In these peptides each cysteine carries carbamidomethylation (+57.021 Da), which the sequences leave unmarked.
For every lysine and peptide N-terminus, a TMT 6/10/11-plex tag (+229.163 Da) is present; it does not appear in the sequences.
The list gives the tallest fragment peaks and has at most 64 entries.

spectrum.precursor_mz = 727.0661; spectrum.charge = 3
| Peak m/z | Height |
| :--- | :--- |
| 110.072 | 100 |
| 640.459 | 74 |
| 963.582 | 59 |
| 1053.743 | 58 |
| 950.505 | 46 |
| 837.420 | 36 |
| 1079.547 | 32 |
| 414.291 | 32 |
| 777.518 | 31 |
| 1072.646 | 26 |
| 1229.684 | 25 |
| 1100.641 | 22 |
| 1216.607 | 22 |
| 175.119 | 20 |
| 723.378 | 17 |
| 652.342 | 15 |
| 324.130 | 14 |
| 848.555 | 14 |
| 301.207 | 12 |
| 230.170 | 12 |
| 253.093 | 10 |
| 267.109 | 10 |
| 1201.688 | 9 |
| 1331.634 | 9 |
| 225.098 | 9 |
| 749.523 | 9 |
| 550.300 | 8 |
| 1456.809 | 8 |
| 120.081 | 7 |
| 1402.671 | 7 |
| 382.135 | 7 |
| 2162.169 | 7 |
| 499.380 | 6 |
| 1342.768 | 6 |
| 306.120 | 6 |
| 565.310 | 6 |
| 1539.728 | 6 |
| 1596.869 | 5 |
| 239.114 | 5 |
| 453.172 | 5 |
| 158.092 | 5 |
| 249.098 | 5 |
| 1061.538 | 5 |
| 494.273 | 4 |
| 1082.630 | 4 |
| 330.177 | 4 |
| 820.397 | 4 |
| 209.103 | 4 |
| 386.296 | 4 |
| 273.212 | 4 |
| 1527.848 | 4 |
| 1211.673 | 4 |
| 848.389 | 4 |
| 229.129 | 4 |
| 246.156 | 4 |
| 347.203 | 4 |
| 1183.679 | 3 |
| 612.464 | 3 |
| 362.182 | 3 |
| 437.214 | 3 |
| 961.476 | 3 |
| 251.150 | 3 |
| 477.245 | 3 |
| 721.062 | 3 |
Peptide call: ALILHADHELNASAFTAR - very high, 99%
Chemical formula: C94[13C]4H156N27[15N]O28 | Measured neutral mass: 2178.176 Da
Fragment matches: 110.072 imm H, 640.459 b4+, 963.582 b7+, 950.505 y9+, 837.420 y8+, 1079.547 y10+, 414.291 b2+, 777.518 b5+, 1072.646 a8+, 1229.684 b9+, 1100.641 b8+, 1216.607 y11+, 175.119 y1+, 723.378 y7+, 652.342 y6+, 324.130 int. HAD, 848.555 b6+, 301.207 b1+, 230.170 cleaved tag, 253.093 int. DH, 267.109 int. HE, 1201.688 a9+, 1331.634 y12+, 225.098 int. DH-CO, 749.523 a5+, 1456.809 b11+, 120.081 imm F, 1402.671 y13+, 382.135 int. DHE, 499.380 a3+, 1342.768 b10+, 565.310 y5+, 1539.728 y14+, 1596.869 b13-H2O+, 239.114 int. HE-CO, 453.172 int. ADHE, 158.092 y1-NH3+, 249.098 int. HE-H2O, 1061.538 y10-H2O+, 494.273 y4+, 1082.630 b8-H2O+, 330.177 y3-NH3+, 820.397 y8-NH3+, 209.103 int. HA, 386.296 a2+, 273.212 a1+, 1527.848 b12+, 1211.673 b9-H2O+, 229.129 y2-NH3+, 246.156 y2+, 347.203 y3+, 612.464 a4+, 437.214 int. LHAD, 251.150 int. LH, 477.245 y4-NH3+, 721.062 precursor-H2O+++

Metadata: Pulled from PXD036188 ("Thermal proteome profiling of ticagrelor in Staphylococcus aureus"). Sample organism: Staphylococcus aureus. Two-dimensional thermal proteome profiling (temperature and ticagrelor concentration) was used to find proteins whose stability or abundance changes when Staphylococcus aureus lysate or live cells are exposed to the antiplatelet drug ticagrelor. This was part of a study of drug combinations in Gram-positive bacteria, where ticagrelor synergised with cationic antibiotics. Experimental condition: tmt mix: ticagrelor doses and temperatures (2D thermal proteome profiling). Proteolysis was carried out with trypsin. Data acquired on Q Exactive.